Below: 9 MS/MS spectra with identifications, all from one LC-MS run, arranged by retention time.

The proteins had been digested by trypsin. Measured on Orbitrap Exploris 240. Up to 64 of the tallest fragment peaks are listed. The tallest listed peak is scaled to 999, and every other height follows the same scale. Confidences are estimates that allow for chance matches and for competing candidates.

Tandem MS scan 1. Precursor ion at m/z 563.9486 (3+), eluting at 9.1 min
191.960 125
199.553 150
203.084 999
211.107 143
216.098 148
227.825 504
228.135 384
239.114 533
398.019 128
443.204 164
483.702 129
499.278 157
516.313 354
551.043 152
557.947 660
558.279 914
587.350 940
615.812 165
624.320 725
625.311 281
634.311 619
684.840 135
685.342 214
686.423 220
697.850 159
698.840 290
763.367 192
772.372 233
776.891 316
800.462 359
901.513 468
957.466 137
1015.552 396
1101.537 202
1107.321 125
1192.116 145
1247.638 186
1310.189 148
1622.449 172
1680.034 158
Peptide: HTGFPGGIRETNFEK
Est. probability: 0.90
Elemental formula: C75H112N22O23 | Calculated monoisotopic mass: 1688.8271 Da | Error: -1.8 ppm | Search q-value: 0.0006 | Stretches of unproven order: P5-N12, F13-E14
Labelled peaks:
191.960 125 ?
199.553 150 ?
203.084 999 ?
211.107 143 ?
216.098 148 int TN
227.825 504 ?
228.135 384 int GGI
239.114 533 b2
398.019 128 ?
443.204 164 b4
483.702 129 ?
499.278 157 ?
516.313 354 ?
551.043 152 ?
557.947 660 precursor-H2O+++
558.279 914 precursor-NH3+++
587.350 940 ?
615.812 165 y11-NH3++
624.320 725 y11++
625.311 281 b12-H2O++
634.311 619 b12++
684.840 135 ?
685.342 214 ?
686.423 220 ?
697.850 159 y12++
698.840 290 b13-H2O++
763.367 192 b14-H2O++
772.372 233 b14++
776.891 316 y14++
800.462 359 ?
901.513 468 ?
957.466 137 ?
1015.552 396 ?
1101.537 202 ?
1107.321 125 ?
1192.116 145 ?
1247.638 186 y11
1310.189 148 ?
1622.449 172 ?
1680.034 158 ?

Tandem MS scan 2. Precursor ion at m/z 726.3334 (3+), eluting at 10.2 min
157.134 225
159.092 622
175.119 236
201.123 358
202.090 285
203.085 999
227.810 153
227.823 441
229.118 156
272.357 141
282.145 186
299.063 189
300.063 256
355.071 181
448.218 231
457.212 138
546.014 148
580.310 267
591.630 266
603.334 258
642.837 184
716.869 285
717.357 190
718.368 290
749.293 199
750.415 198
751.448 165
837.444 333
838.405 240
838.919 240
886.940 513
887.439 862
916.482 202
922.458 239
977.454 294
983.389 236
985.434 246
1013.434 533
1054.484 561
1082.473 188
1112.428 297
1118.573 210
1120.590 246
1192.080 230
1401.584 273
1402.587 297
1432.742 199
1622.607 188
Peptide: DTDRM(ox)NYAEVESGIGAYAAK
Est. probability: 0.90
Elemental formula: C91H141N25O35S | Calculated monoisotopic mass: 2175.9743 Da | Error: +1.9 ppm | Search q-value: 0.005 | Stretches of unproven order: D1-N6, Y7-A8, V10-E11, G13-I14, G15-K20
Labelled peaks:
157.134 225 ?
159.092 622 ?
175.119 236 ?
201.123 358 y2-NH3
202.090 285 ?
203.085 999 ?
227.810 153 ?
227.823 441 ?
229.118 156 ?
272.357 141 ?
282.145 186 y6-NH3++
299.063 189 ?
300.063 256 ?
355.071 181 ?
448.218 231 ?
457.212 138 ?
546.014 148 ?
580.310 267 y6
591.630 266 ?
603.334 258 ?
642.837 184 ?
716.869 285 ?
717.357 190 ?
718.368 290 ?
749.293 199 b6
750.415 198 y8
751.448 165 ?
837.444 333 y9
838.405 240 ?
838.919 240 ?
886.940 513 ?
887.439 862 ?
916.482 202 ?
922.458 239 ?
977.454 294 ?
983.389 236 b8
985.434 246 ?
1013.434 533 ?
1054.484 561 ?
1082.473 188 ?
1112.428 297 b9
1118.573 210 ?
1120.590 246 ?
1192.080 230 ?
1401.584 273 ?
1402.587 297 ?
1432.742 199 ?
1622.607 188 ?

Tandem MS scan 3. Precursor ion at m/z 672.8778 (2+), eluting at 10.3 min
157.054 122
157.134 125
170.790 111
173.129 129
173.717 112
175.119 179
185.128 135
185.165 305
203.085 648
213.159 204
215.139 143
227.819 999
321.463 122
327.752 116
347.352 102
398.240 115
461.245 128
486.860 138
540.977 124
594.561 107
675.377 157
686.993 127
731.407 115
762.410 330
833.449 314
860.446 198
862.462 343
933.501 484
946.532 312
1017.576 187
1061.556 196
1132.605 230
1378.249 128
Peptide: VLAQASTLDASLR
Est. probability: 0.90
Elemental formula: C57H101N17O20 | Calculated monoisotopic mass: 1343.7409 Da | Error: +0.1 ppm | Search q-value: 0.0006 | Stretches of unproven order: V1-L2, S6-L12
Labelled peaks:
157.054 122 ?
157.134 125 ?
170.790 111 ?
173.129 129 ?
173.717 112 ?
175.119 179 y1
185.128 135 ?
185.165 305 a2
203.085 648 ?
213.159 204 b2
215.139 143 ?
227.819 999 ?
321.463 122 ?
327.752 116 ?
347.352 102 ?
398.240 115 ?
461.245 128 ?
486.860 138 ?
540.977 124 ?
594.561 107 ?
675.377 157 ?
686.993 127 ?
731.407 115 ?
762.410 330 ?
833.449 314 ?
860.446 198 ?
862.462 343 y8
933.501 484 y9
946.532 312 ?
1017.576 187 ?
1061.556 196 y10
1132.605 230 y11
1378.249 128 ?

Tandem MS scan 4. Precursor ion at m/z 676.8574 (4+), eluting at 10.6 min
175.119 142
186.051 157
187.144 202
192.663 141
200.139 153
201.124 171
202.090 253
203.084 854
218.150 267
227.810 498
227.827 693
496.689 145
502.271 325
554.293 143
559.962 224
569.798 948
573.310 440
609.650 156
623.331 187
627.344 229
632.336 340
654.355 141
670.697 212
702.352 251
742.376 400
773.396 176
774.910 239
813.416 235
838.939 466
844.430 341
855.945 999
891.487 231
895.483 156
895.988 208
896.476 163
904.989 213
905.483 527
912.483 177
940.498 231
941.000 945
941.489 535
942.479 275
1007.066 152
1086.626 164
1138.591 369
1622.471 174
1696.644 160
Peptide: DIDHLRKEQIQTAQLAAAEAAANAR
Est. probability: 0.90
Elemental formula: C113H190N38O39 | Calculated monoisotopic mass: 2703.4052 Da | Error: -1.8 ppm | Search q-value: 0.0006 | Stretches of unproven order: D1-A13, A21-A24
Labelled peaks:
175.119 142 y1
186.051 157 ?
187.144 202 ?
192.663 141 ?
200.139 153 ?
201.124 171 a2
202.090 253 ?
203.084 854 ?
218.150 267 ?
227.810 498 ?
227.827 693 ?
496.689 145 ?
502.271 325 y5
554.293 143 ?
559.962 224 ?
569.798 948 y12-H2O++
573.310 440 y6
609.650 156 ?
623.331 187 ?
627.344 229 ?
632.336 340 ?
654.355 141 ?
670.697 212 ?
702.352 251 y7
742.376 400 ?
773.396 176 y8
774.910 239 b13++
813.416 235 ?
838.939 466 b14++
844.430 341 y9
855.945 999 ?
891.487 231 ?
895.483 156 b15++
895.988 208 b15++ isotope
896.476 163 ?
904.989 213 ?
905.483 527 ?
912.483 177 ?
940.498 231 ?
941.000 945 ?
941.489 535 ?
942.479 275 ?
1007.066 152 ?
1086.626 164 ?
1138.591 369 y12-H2O
1622.471 174 ?
1696.644 160 ?

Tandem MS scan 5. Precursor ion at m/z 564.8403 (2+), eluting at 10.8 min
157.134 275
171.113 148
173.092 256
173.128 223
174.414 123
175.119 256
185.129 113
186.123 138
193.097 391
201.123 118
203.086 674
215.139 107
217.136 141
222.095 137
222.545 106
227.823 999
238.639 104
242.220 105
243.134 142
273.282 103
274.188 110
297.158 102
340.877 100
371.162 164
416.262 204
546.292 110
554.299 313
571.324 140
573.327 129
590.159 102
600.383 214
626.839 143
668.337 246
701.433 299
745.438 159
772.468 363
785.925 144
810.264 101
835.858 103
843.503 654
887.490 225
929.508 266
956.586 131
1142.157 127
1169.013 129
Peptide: TAIAATALGAIR
Est. probability: 0.99
Elemental formula: C49H89N15O15 | Calculated monoisotopic mass: 1127.6663 Da | Error: -0.2 ppm | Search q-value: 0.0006 | Stretches of unproven order: T1-A2, A7-L8, G9-I11
Labelled peaks:
157.134 275 ?
171.113 148 ?
173.092 256 b2
173.128 223 ?
174.414 123 ?
175.119 256 y1
185.129 113 ?
186.123 138 ?
193.097 391 ?
201.123 118 ?
203.086 674 ?
215.139 107 ?
217.136 141 ?
222.095 137 ?
222.545 106 ?
227.823 999 ?
238.639 104 ?
242.220 105 ?
243.134 142 ?
273.282 103 ?
274.188 110 ?
297.158 102 ?
340.877 100 ?
371.162 164 ?
416.262 204 y4
546.292 110 ?
554.299 313 ?
571.324 140 ?
573.327 129 ?
590.159 102 ?
600.383 214 y6
626.839 143 ?
668.337 246 ?
701.433 299 y7
745.438 159 ?
772.468 363 y8
785.925 144 ?
810.264 101 ?
835.858 103 ?
843.503 654 y9
887.490 225 ?
929.508 266 ?
956.586 131 y10
1142.157 127 ?
1169.013 129 ?

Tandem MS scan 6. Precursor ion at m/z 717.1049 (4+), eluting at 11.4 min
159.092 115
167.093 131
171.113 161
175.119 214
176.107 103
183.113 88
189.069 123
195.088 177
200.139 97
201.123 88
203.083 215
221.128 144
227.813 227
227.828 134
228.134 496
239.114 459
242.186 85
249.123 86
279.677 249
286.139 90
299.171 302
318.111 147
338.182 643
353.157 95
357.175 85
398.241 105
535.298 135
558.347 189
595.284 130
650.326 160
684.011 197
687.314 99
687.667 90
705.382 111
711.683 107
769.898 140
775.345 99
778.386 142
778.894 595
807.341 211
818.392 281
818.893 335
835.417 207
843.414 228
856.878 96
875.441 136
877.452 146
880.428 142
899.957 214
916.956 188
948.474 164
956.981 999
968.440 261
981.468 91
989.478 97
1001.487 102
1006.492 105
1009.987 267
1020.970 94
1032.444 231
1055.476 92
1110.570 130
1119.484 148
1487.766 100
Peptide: AGVAVADIKNLTVWGNHSPTM(ox)YADYR
Est. probability: 0.90
Elemental formula: C127H193N35O39S | Calculated monoisotopic mass: 2864.3916 Da | Error: -0.4 ppm | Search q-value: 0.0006 | Stretches of unproven order: A1-V3, A6-K9, N10-T12, W14-H17, P19-M21, Y22-D24
Labelled peaks:
159.092 115 imm. W
167.093 131 ?
171.113 161 ?
175.119 214 y1
176.107 103 ?
183.113 88 ?
189.069 123 ?
195.088 177 ?
200.139 97 a3
201.123 88 ?
203.083 215 ?
221.128 144 ?
227.813 227 ?
227.828 134 ?
228.134 496 b3
239.114 459 ?
242.186 85 ?
249.123 86 ?
279.677 249 ?
286.139 90 int VAD
299.171 302 b4
318.111 147 ?
338.182 643 y2
353.157 95 ?
357.175 85 int AVAD
398.241 105 b5
535.298 135 ?
558.347 189 ?
595.284 130 ?
650.326 160 ?
684.011 197 ?
687.314 99 y5
687.667 90 ?
705.382 111 ?
711.683 107 ?
769.898 140 ?
775.345 99 y13-CH4SO++
778.386 142 ?
778.894 595 ?
807.341 211 y13++
818.392 281 ?
818.893 335 ?
835.417 207 ?
843.414 228 b24+++
856.878 96 y14++
875.441 136 ?
877.452 146 ?
880.428 142 ?
899.957 214 ?
916.956 188 ?
948.474 164 ?
956.981 999 ?
968.440 261 ?
981.468 91 ?
989.478 97 ?
1001.487 102 ?
1006.492 105 ?
1009.987 267 ?
1020.970 94 y17++
1032.444 231 y8
1055.476 92 y9-CH4SO
1110.570 130 ?
1119.484 148 y9
1487.766 100 ?

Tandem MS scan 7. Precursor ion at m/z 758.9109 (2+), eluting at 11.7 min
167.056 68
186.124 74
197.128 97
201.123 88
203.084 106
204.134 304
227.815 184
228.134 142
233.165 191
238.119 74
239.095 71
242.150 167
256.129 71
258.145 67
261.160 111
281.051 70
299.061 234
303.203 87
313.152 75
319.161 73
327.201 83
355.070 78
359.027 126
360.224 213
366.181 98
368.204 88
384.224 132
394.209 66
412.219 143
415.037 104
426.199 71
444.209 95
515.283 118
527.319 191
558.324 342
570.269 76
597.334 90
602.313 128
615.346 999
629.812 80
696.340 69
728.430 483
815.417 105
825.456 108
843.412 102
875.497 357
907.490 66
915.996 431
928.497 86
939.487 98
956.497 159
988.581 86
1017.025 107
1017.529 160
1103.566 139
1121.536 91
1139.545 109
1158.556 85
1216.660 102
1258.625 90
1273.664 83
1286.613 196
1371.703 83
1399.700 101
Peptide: AFFLVNPSNPPSVK
Est. probability: 0.90
Elemental formula: C72H109N17O19 | Calculated monoisotopic mass: 1515.8086 Da | Error: -0.9 ppm | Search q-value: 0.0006 | Stretches of unproven order: A1-F3, L4-V5, P7-N9, P10-K14
Labelled peaks:
167.056 68 ?
186.124 74 ?
197.128 97 ?
201.123 88 ?
203.084 106 ?
204.134 304 ?
227.815 184 ?
228.134 142 ?
233.165 191 ?
238.119 74 ?
239.095 71 ?
242.150 167 ?
256.129 71 ?
258.145 67 ?
261.160 111 ?
281.051 70 ?
299.061 234 ?
303.203 87 ?
313.152 75 ?
319.161 73 ?
327.201 83 ?
355.070 78 ?
359.027 126 ?
360.224 213 ?
366.181 98 b3
368.204 88 ?
384.224 132 ?
394.209 66 ?
412.219 143 ?
415.037 104 ?
426.199 71 ?
444.209 95 ?
515.283 118 ?
527.319 191 y5
558.324 342 ?
570.269 76 ?
597.334 90 ?
602.313 128 ?
615.346 999 ?
629.812 80 ?
696.340 69 ?
728.430 483 ?
815.417 105 ?
825.456 108 y8
843.412 102 ?
875.497 357 ?
907.490 66 ?
915.996 431 ?
928.497 86 ?
939.487 98 y9
956.497 159 ?
988.581 86 ?
1017.025 107 ?
1017.529 160 ?
1103.566 139 ?
1121.536 91 ?
1139.545 109 ?
1158.556 85 ?
1216.660 102 ?
1258.625 90 ?
1273.664 83 ?
1286.613 196 ?
1371.703 83 ?
1399.700 101 ?
Probable second peptide in the scan: AGLSDPNRPSGSFLFLGPTGVGK, charge 3, m/z 758.73; its peaks: 204.134 (y2) | 242.150 (b3) | 303.203 (y3) | 360.224 (y4) | 444.209 (b5) | 558.324 (y6) | 615.346 (y7) | 728.430 (y8) | 875.497 (y9) | 988.581 (y10) | 1139.545 (b12) | 1286.613 (b13) | 1399.700 (b14)

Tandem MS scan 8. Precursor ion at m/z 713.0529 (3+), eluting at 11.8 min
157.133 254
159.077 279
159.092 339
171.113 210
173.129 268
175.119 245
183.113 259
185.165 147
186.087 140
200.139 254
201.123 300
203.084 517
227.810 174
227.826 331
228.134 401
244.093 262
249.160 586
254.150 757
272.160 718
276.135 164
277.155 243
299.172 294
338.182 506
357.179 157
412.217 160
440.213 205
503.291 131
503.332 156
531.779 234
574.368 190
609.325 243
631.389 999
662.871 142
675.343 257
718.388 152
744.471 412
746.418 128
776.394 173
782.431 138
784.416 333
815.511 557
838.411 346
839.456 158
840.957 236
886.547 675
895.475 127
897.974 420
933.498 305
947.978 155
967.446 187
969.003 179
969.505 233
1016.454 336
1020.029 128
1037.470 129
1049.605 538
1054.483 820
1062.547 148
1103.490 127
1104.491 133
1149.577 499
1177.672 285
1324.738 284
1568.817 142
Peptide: ASLANLNEFQYAAIGASLRK
Est. probability: 0.99
Elemental formula: C95H153N27O29 | Calculated monoisotopic mass: 2136.1328 Da | Error: +1.9 ppm | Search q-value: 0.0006 | Stretches of unproven order: A1-S2, N7-E8, S17-K20
Labelled peaks:
157.133 254 ?
159.077 279 b2
159.092 339 ?
171.113 210 int IG
173.129 268 int SL-CO
175.119 245 ?
183.113 259 int SL-H2O
185.165 147 ?
186.087 140 int AN
200.139 254 y3-NH3++
201.123 300 int SL
203.084 517 ?
227.810 174 ?
227.826 331 ?
228.134 401 ?
244.093 262 int NE
249.160 586 ?
254.150 757 b3-H2O
272.160 718 b3
276.135 164 int FQ
277.155 243 ?
299.172 294 ?
338.182 506 ?
357.179 157 int LNE
412.217 160 ?
440.213 205 b5-NH3
503.291 131 ?
503.332 156 y4
531.779 234 ?
574.368 190 y5
609.325 243 ?
631.389 999 y6
662.871 142 y12++
675.343 257 ?
718.388 152 y13-H2O++
744.471 412 y7
746.418 128 ?
776.394 173 ?
782.431 138 ?
784.416 333 y14++
815.511 557 y8
838.411 346 ?
839.456 158 ?
840.957 236 y15++
886.547 675 y9
895.475 127 ?
897.974 420 y16++
933.498 305 y17++
947.978 155 ?
967.446 187 ?
969.003 179 ?
969.505 233 ?
1016.454 336 ?
1020.029 128 ?
1037.470 129 ?
1049.605 538 y10
1054.483 820 ?
1062.547 148 ?
1103.490 127 ?
1104.491 133 ?
1149.577 499 ?
1177.672 285 y11
1324.738 284 y12
1568.817 142 ?
Probable second peptide in the scan: AGVAVADIKNLTVWGNHSPTMYADYR, charge 4, m/z 713.11; its peaks: 175.119 (y1) | 228.134 (b3) | 299.172 (b4) | 338.182 (y2) | 1016.454 (y8) | 1103.490 (y9)

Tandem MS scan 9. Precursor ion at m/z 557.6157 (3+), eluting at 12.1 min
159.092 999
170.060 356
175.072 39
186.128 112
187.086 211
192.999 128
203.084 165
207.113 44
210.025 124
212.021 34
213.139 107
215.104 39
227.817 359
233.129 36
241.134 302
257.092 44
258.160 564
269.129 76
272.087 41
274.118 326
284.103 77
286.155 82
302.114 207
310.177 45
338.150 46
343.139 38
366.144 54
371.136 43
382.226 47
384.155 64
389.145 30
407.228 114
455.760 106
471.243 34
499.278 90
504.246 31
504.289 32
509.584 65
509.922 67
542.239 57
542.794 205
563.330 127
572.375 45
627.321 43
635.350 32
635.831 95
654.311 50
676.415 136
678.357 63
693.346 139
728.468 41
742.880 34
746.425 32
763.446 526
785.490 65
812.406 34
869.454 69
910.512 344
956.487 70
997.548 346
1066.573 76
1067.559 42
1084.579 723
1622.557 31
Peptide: WVDWSSFSIRPYK
Est. probability: 0.99
Elemental formula: C81H111N19O20 | Calculated monoisotopic mass: 1669.8253 Da | Error: -0.0 ppm | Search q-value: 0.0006 | Stretches of unproven order: Y12-K13
Labelled peaks:
159.092 999 imm. W
170.060 356 ?
175.072 39 int SS
186.128 112 ?
187.086 211 ?
192.999 128 ?
203.084 165 ?
207.113 44 ?
210.025 124 ?
212.021 34 ?
213.139 107 ?
215.104 39 int VD
227.817 359 ?
233.129 36 ?
241.134 302 ?
257.092 44 ?
258.160 564 a2
269.129 76 ?
272.087 41 ?
274.118 326 int WS
284.103 77 ?
286.155 82 b2
302.114 207 int DW
310.177 45 y2
338.150 46 ?
343.139 38 ?
366.144 54 ?
371.136 43 int DWS-H2O
382.226 47 y6++
384.155 64 ?
389.145 30 int DWS
407.228 114 y3
455.760 106 y7++
471.243 34 ?
499.278 90 y8++
504.246 31 ?
504.289 32 int FSIR
509.584 65 ?
509.922 67 ?
542.239 57 ?
542.794 205 y9++
563.330 127 y4
572.375 45 ?
627.321 43 y10-NH3++
635.350 32 ?
635.831 95 y10++
654.311 50 ?
676.415 136 y5
678.357 63 ?
693.346 139 y11++
728.468 41 ?
742.880 34 y12++
746.425 32 y6-NH3
763.446 526 y6
785.490 65 ?
812.406 34 ?
869.454 69 ?
910.512 344 y7
956.487 70 ?
997.548 346 y8
1066.573 76 y9-H2O
1067.559 42 y9-NH3
1084.579 723 y9
1622.557 31 ?